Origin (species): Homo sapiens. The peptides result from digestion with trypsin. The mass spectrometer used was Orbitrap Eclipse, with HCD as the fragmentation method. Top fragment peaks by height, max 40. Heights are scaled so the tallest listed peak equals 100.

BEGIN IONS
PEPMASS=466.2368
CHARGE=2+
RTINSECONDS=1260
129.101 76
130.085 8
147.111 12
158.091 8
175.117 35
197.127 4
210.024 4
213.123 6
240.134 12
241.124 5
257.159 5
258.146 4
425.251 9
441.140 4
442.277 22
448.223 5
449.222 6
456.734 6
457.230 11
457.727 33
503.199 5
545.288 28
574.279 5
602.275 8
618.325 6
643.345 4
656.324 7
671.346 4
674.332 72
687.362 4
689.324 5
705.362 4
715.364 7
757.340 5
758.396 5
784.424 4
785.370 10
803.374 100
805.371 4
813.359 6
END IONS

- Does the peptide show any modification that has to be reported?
  Nope.

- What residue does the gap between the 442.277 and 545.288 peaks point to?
  Between the peaks lies a gap of 103.011, matching cysteine (C), for which the residue mass is 103.009.

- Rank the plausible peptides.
  KEECPAVR
How sure: near certain

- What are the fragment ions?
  {"y1-NH3": 158.09, "y1": 175.12, "b2-H2O": 240.13, "y2-NH3": 257.16, "b2": 258.15, "y4-NH3": 425.25, "y4": 442.28, "prec-H2O²⁺": 457.23, "prec-NH3²⁺": 457.73, "y5": 545.29, "y6-H2O": 656.32, "y6": 674.33, "y7-H2O": 785.37, "y7": 803.37}

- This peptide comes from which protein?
  Protein disulfide-isomerase (P4HB, P07237), residues 309 to 316.